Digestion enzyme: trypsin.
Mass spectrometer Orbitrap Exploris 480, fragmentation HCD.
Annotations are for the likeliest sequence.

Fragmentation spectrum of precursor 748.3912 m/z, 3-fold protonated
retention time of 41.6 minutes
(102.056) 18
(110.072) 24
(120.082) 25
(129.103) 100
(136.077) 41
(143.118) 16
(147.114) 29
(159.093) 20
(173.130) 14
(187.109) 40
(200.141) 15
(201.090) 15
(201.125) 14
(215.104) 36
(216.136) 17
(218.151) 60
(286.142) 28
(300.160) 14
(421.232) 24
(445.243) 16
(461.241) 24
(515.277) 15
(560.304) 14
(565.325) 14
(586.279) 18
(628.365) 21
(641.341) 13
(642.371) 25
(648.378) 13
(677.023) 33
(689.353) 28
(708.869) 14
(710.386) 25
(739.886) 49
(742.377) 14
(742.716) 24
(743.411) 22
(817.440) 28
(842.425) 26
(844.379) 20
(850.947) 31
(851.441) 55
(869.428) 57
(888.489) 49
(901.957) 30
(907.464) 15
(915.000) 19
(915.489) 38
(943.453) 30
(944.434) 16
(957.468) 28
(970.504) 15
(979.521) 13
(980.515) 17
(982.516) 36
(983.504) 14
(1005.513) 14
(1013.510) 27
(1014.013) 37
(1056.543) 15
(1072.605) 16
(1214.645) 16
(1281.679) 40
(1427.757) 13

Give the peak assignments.
102.056	imm E
129.103	y1-H2O
147.114	y1
187.109	a2
200.141	y2-H2O
201.125	y2-NH3
215.104	b2
218.151	y2
286.142	b3
300.160	int. VAE
461.241	y5
560.304	y6
586.279	b11(2+)
677.023	y20(3+)
689.353	y7
742.377	p-H2O(3+)
742.716	p-NH3(3+)
817.440	y8
842.425	b16(2+)
844.379	b8
850.947	y17(2+)
851.441	y17(2+) isotope
888.489	y9
915.000	y18(2+)
943.453	b9
970.504	y19-H2O(2+)
979.521	y19(2+)
1013.510	b20(2+)
1014.013	b20(2+) isotope
1056.543	b10
1072.605	y11

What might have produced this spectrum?
DVAEKGDEVLDAIAKEVGADAK
Match confidence: confident, 99%